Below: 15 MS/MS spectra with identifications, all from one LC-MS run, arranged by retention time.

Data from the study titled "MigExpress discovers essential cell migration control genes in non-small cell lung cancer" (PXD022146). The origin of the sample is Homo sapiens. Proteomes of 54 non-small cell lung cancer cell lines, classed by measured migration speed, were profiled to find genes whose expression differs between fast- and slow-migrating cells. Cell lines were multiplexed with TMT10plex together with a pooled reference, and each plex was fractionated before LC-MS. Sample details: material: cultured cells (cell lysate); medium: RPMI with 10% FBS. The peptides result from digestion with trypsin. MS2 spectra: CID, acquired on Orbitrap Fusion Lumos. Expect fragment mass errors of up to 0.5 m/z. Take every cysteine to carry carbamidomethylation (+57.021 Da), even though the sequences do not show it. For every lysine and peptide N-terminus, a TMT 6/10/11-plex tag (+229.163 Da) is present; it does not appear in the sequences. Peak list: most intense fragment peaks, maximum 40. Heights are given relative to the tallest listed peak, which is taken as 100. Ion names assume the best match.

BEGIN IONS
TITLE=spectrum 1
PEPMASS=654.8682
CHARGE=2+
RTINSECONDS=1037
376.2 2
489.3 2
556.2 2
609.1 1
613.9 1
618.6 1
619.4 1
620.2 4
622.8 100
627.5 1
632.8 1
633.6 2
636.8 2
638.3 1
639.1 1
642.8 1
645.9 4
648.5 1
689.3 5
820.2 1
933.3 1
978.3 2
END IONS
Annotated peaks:
376.2  y1
489.3  y2
689.3  y4
620.2  b4
933.3  b7
645.9  precursor-18(2+)
ID: AM[+15.9949]GDAEIK (prob. 0.90)
Elemental formula: C50[13C]8H99N11[15N]2O18S | Calculated mass: 1307.7161 Da | Error: +4.4 ppm | Bond coverage: 3 of 7 | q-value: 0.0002

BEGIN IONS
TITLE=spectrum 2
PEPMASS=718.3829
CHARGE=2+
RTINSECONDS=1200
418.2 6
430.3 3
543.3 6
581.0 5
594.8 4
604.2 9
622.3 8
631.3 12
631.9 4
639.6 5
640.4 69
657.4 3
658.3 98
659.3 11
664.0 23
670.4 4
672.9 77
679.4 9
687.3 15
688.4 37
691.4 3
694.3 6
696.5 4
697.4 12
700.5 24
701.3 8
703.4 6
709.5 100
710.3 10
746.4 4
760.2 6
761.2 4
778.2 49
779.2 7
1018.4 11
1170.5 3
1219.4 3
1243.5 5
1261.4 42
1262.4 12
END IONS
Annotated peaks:
418.2  y3
778.2  y6
430.3  b2
543.3  b3
658.3  b4
1018.4  b7
1261.4  b9
631.3  b9(2+)
760.2  y6-18
640.4  b4-18
1243.5  b9-18
622.3  b9-18(2+)
709.5  precursor-18(2+)
659.3  b4 iso1
779.2  y6 iso1
1262.4  b9 iso1
ID: SLLDACESRR (prob. 0.98)
Elemental formula: C55[13C]4H103N18[15N]O20S | Calculated mass: 1434.7452 Da | Error: +4.2 ppm | Bond coverage: 5 of 9 | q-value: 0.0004

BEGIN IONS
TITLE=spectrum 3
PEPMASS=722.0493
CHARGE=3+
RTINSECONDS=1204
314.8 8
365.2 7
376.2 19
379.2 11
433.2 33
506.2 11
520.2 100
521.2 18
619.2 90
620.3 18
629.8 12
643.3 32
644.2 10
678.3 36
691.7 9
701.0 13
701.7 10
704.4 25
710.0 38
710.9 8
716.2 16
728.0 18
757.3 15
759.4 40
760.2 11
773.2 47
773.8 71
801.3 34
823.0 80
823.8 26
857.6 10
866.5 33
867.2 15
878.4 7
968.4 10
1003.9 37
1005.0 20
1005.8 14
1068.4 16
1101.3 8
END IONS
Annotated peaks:
376.2  y1
433.2  y2
520.2  y3
619.2  y4
878.4  y6
704.4  y12(2+)
314.8  b3(2+)
757.3  b4
379.2  b4(2+)
968.4  b7
773.8  b12(2+)
823.0  b13(2+)
866.5  b14(2+)
716.2  precursor-18(3+)
521.2  y3 iso1
620.3  y4 iso1
ID: LREEPGGGTCCVVSGK (prob. 0.99)
Elemental formula: C84[13C]8H156N24[15N]2O29S2 | Calculated mass: 2163.1182 Da | Error: +3.6 ppm | Bond coverage: 8 of 15 | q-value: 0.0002

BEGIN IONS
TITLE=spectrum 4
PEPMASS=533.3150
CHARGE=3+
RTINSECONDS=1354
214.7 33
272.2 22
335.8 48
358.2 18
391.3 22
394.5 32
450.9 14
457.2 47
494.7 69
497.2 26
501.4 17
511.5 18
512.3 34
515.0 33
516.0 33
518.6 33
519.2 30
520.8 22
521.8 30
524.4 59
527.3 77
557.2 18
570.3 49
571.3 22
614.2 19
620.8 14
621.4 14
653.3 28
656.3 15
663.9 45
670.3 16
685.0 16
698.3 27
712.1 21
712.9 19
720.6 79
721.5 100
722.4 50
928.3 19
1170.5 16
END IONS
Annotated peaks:
272.2  y2
214.7  y3(2+)
557.2  y4
670.3  y5
335.8  y5(2+)
450.9  y7(2+)
515.0  y8(2+)
620.8  y10(2+)
358.2  b1
457.2  b2
570.3  b3
698.3  b4
928.3  b6
521.8  b7(2+)
1170.5  b8
663.9  b9(2+)
712.1  b10(2+)
653.3  y5-17
512.3  b7-18(2+)
391.3  b5-18(2+) or y6-18(2+)
527.3  precursor-18(3+)
ID: QVLQTELERPR (prob. 0.99)
Elemental formula: C66[13C]4H121N20[15N]O21 | Calculated mass: 1596.9150 Da | Error: +5.1 ppm | Bond coverage: 9 of 10 | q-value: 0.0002

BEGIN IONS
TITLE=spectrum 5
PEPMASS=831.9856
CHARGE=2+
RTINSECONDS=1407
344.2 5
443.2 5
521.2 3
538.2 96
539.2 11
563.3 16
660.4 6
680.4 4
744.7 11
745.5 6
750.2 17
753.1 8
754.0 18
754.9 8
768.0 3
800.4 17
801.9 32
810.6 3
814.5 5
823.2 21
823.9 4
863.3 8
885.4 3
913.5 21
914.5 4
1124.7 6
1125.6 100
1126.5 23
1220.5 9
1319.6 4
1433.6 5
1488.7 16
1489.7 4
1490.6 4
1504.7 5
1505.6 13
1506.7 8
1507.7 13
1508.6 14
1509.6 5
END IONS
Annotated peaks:
538.2  y4
750.2  y6
863.3  y7
1220.5  y8
1319.6  y9
660.4  y9(2+)
344.2  b1
443.2  b2
800.4  b3
913.5  b4
1125.6  b6
563.3  b6(2+)
680.4  b8(2+)
1488.7  b9
744.7  b9(2+)
521.2  y4-17
885.4  a4
823.2  precursor-18(2+)
539.2  y4 iso1
914.5  b4 iso1
1126.5  b6 iso1
1489.7  b9 iso1
ID: NVKLPDAYER (prob. 0.99)
Elemental formula: C69[13C]8H125N17[15N]2O21 | Calculated mass: 1661.9507 Da | Error: +3.6 ppm | Bond coverage: 7 of 9 | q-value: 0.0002

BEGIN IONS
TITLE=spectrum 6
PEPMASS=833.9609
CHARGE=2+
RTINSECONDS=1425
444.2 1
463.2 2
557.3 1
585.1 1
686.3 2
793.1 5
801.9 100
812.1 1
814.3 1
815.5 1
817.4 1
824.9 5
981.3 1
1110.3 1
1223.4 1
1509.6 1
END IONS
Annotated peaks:
463.2  y2
444.2  b2
557.3  b3
686.3  b4
814.3  b5
824.9  precursor-18(2+)
ID: TLLEQNM[+15.9949]ESK (prob. 0.90)
Elemental formula: C65[13C]8H125N15[15N]2O24S | Calculated mass: 1665.9013 Da | Error: +3.6 ppm | Bond coverage: 5 of 9 | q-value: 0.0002

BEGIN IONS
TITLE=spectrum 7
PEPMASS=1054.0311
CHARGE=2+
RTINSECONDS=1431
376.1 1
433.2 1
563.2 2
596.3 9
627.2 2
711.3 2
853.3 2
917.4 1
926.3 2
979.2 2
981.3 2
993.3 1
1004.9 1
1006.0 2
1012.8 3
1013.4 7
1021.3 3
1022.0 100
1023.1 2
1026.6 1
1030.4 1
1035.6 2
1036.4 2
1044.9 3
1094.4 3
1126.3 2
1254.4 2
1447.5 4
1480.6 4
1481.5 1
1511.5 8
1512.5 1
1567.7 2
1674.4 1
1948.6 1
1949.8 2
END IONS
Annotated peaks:
376.1  y1
433.2  y2
596.3  y3
711.3  y4
1013.4  y7
1480.6  y11
1567.7  y12
627.2  b3
853.3  b5
1094.4  b7
1511.5  b11
1044.9  precursor-18(2+)
1481.5  y11 iso1
1512.5  b11 iso1
ID: YM[+15.9949]SPEQISSQDYGK (prob. 0.99)
Elemental formula: C86[13C]8H145N19[15N]2O31S | Calculated mass: 2106.0345 Da | Error: +6.2 ppm | Bond coverage: 8 of 13 | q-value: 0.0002

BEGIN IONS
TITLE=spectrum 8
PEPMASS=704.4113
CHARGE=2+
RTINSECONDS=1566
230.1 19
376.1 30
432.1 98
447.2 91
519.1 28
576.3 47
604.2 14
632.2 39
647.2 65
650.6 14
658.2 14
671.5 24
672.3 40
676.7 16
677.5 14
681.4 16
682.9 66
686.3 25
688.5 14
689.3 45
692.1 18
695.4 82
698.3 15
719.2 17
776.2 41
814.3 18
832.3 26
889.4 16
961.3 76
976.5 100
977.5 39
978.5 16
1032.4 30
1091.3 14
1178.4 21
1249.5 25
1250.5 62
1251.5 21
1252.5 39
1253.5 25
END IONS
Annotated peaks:
376.1  y1
447.2  y2
576.3  y3
689.3  y4
776.2  y5
889.4  y6
976.5  y7
1091.3  y8
432.1  b2
519.1  b3
632.2  b4
719.2  b5
832.3  b6
961.3  b7
1032.4  b8
672.3  y4-17
814.3  b6-18
604.2  a4
695.4  precursor-18(2+)
977.5  y7 iso1
ID: SDSLSLEAK (prob. 0.99)
Elemental formula: C55[13C]8H108N12[15N]2O21 | Calculated mass: 1406.8023 Da | Error: +4.1 ppm | Bond coverage: 8 of 8 | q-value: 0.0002

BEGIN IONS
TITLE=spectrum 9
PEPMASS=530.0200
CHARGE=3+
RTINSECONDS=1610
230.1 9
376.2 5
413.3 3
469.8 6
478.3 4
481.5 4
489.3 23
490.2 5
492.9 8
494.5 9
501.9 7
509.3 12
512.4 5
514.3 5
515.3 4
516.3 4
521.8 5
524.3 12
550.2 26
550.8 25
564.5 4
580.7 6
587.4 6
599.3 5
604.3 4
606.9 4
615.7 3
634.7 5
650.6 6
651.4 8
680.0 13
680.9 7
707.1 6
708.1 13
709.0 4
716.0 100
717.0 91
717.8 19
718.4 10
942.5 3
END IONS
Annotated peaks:
376.2  y1
489.3  y2
604.3  y3
481.5  y4(2+)
651.4  y7(2+)
514.3  b3
492.9  b5(2+)
550.2  b6(2+)
606.9  b7(2+)
524.3  precursor-18(3+)
490.2  y2 iso1
ID: GQVLKDLK (prob. 0.99)
Elemental formula: C64[13C]12H133N14[15N]3O18 | Calculated mass: 1587.0328 Da | Error: +3.4 ppm | Bond coverage: 6 of 7 | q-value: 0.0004

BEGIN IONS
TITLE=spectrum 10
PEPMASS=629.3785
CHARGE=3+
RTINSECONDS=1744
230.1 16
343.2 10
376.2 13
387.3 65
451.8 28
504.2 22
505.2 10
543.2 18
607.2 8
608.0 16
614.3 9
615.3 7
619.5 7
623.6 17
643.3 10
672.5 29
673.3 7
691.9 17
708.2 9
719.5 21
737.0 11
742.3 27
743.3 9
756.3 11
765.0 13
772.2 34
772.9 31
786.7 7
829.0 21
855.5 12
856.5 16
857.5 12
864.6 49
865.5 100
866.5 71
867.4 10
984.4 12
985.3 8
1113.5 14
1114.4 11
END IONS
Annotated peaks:
376.2  y1
504.2  y2
387.3  y4(2+)
451.8  y5(2+)
672.5  y9(2+)
737.0  y10(2+)
772.2  y11(2+)
343.2  b1
543.2  b3
614.3  b4
742.3  b5
855.5  b6
984.4  b7
1113.5  b8
691.9  b10(2+)
643.3  y3-17
756.3  b11(2+) or y4-17
623.6  precursor-18(3+)
505.2  y2 iso1
743.3  b5 iso1
985.3  b7 iso1
1114.4  b8 iso1
ID: LAEAQIEELRQK (prob. 0.99)
Elemental formula: C77[13C]8H146N20[15N]2O25 | Calculated mass: 1885.1039 Da | Error: +5.2 ppm | Bond coverage: 10 of 11 | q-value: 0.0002

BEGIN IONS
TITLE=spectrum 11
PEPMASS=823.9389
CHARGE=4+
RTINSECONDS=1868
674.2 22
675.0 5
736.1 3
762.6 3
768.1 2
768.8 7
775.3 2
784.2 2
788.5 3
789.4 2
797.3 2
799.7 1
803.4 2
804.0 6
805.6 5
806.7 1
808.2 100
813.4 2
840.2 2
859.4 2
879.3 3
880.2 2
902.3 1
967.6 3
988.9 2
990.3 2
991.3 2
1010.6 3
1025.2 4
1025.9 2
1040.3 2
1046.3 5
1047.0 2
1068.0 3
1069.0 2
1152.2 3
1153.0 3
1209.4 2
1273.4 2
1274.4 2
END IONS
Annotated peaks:
879.3  y7
788.5  y14(2+)
1010.6  y16(2+)
674.2  y16(3+)
1068.0  y17(2+)
1152.2  y19(2+)
990.3  b7
1273.4  b10
880.2  y7 iso1
991.3  b7 iso1
1274.4  b10 iso1
ID: VM[+15.9949]LGETNPADSKPGTIRGDFCIQVGR (prob. 0.90)
Elemental formula: C135[13C]8H236N38[15N]2O44S2 | Calculated mass: 3291.7110 Da | Error: +4.7 ppm | Bond coverage: 5 of 25 | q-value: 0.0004

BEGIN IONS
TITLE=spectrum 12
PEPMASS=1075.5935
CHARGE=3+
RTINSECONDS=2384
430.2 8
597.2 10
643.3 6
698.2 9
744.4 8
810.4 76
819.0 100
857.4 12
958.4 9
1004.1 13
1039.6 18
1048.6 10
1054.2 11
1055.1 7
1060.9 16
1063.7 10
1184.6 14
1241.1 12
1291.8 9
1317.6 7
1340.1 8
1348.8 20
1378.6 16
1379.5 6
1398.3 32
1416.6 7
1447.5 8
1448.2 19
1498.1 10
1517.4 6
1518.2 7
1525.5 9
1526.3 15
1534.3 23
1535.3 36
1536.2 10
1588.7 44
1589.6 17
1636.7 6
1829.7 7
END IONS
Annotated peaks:
698.2  y12(2+)
1636.7  y14
819.0  y14(2+)
1184.6  y22(2+)
1241.1  y23(2+)
1291.8  y24(2+)
1348.8  y25(2+)
1398.3  y26(2+)
430.2  b2
643.3  b4
744.4  b5
857.4  b6
958.4  b7
1317.6  b11
1416.6  b12
1588.7  b14
1829.7  b16
1525.5  b27(2+)
597.2  y4-17
1378.6  y12-17
810.4  y14-17(2+) or y14-18(2+)
1340.1  y25-17(2+) or y25-18(2+)
1448.2  y27(2+) or b26(2+)
1379.5  y12-17 iso1
1589.6  b14 iso1
ID: TVVNTITGSTNVGDQLPTGQLSVVPWRR (prob. 0.90)
Elemental formula: C138[13C]4H235N40[15N]O44 | Calculated mass: 3223.7516 Da | Error: +2.2 ppm | Bond coverage: 11 of 27 | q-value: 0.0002

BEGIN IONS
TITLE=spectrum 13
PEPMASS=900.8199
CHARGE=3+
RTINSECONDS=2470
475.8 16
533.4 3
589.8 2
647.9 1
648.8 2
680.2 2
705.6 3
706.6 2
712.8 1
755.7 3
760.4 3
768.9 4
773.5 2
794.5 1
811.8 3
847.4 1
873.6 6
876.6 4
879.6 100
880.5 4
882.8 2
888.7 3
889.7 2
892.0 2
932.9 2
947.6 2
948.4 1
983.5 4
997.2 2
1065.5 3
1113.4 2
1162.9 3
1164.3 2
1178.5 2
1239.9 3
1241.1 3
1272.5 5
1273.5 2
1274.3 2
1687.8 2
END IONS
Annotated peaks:
475.8  y4(2+)
1065.5  y5
768.9  y9(2+)
997.2  y13(2+)
1164.3  b8
1162.9  b16(2+)
ID: MVTM[+15.9949]VEIDQMVIDGCKK (prob. 0.85); M[+15.9949]VTMVEIDQMVIDGCKK (prob. 0.10)
Elemental formula: C107[13C]12H205N24[15N]3O34S4 | Calculated mass: 2699.4339 Da | Error: +1.5 ppm | Bond coverage: 5 of 16

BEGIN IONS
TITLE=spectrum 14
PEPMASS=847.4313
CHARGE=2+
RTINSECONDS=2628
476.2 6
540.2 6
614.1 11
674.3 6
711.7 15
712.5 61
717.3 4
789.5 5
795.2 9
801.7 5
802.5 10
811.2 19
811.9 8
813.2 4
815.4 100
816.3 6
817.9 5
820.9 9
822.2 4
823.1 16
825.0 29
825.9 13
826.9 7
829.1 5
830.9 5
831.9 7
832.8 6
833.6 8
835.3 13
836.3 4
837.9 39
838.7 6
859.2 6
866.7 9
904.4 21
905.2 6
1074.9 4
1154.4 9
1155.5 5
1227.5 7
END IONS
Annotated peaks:
540.2  y4
802.5  y6
859.2  y7
835.3  b5
1154.4  b8
837.9  precursor-18(2+)
836.3  b5 iso1
1155.5  b8 iso1
ID: YLTLDGFDAM[+15.9949]FR (prob. 0.90)
Elemental formula: C75[13C]4H117N16[15N]O22S | Calculated mass: 1692.8384 Da | Error: +5.7 ppm | Bond coverage: 3 of 11 | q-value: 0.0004

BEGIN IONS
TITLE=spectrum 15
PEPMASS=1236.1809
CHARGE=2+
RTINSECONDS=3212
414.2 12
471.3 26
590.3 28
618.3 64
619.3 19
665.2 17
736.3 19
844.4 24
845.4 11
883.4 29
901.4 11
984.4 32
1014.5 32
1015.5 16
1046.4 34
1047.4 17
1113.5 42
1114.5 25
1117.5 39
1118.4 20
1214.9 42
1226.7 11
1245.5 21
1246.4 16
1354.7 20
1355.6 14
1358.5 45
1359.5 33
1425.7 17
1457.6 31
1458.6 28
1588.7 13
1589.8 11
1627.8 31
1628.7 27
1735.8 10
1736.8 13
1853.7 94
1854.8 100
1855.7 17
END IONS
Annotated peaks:
665.2  y3
736.3  y4
1046.4  y6
1117.5  y7
1245.5  y8
1358.5  y9
1457.6  y10
1627.8  y12
1853.7  y14
414.2  b2
471.3  b3
618.3  b4
844.4  b6
901.4  b7
1014.5  b8
1113.5  b9
1226.7  b10
1354.7  b11
1425.7  b12
1588.7  b13
1735.8  b14
590.3  a4
883.4  y5 or b7-18
619.3  b4 iso1
845.4  b6 iso1
1015.5  b8 iso1
1047.4  y6 iso1
1114.5  b9 iso1
1118.4  y7 iso1
1246.4  y8 iso1
1355.6  b11 iso1
1359.5  y9 iso1
1458.6  y10 iso1
1589.8  b13 iso1
1628.7  y12 iso1
1736.8  b14 iso1
1854.8  y14 iso1
ID: ALGFPEGLVIQAYFACEK (prob. 0.99)
Elemental formula: C110[13C]8H181N23[15N]2O30S | Calculated mass: 2470.3336 Da | Error: +5.5 ppm | Bond coverage: 13 of 17 | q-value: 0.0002